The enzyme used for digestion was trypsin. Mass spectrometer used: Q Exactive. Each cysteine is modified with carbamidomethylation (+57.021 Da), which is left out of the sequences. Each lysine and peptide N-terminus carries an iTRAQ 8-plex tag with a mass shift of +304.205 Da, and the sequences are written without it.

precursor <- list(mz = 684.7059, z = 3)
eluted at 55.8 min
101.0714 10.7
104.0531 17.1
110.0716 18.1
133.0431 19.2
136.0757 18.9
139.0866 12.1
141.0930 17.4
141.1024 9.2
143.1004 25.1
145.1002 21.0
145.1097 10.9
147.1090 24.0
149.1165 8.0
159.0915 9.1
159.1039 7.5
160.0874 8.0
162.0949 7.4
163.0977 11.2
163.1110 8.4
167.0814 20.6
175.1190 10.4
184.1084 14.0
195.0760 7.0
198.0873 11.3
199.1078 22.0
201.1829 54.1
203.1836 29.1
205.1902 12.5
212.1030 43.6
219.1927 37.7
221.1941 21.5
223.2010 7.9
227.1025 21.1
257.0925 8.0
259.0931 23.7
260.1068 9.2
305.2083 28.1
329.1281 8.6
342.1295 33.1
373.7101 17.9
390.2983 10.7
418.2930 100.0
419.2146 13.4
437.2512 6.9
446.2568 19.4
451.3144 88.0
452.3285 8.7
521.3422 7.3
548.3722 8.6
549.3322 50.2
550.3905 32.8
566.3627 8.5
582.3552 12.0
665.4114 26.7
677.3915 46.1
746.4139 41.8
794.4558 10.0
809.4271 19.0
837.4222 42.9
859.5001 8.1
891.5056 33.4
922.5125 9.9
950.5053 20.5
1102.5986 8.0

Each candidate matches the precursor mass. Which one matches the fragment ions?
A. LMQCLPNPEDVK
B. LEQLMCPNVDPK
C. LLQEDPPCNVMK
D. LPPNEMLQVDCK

A fits best. The counts of b and y ions that match are 12 for A, 3 for B, 3 for C and 2 for D.

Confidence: 99%
Fragment assignments: b1 at 418.2930, y1 at 451.3144, b2 at 549.3322, b3 at 677.3915, b4 at 837.4222, y5 at 891.5056, int PED at 342.1295, y2 at 550.3905, cleaved tag at 305.2083, y3 at 665.4114, b5 at 950.5053, y5^2 at 446.2568, C(cam) immonium at 133.0431, a4 at 809.4271, M immonium at 104.0531, Q immonium at 101.0714, a1 at 390.2983, y4 at 794.4558, a5 at 922.5125, y7 at 1102.5986, a2 at 521.3422, y5-H2O^2 at 437.2512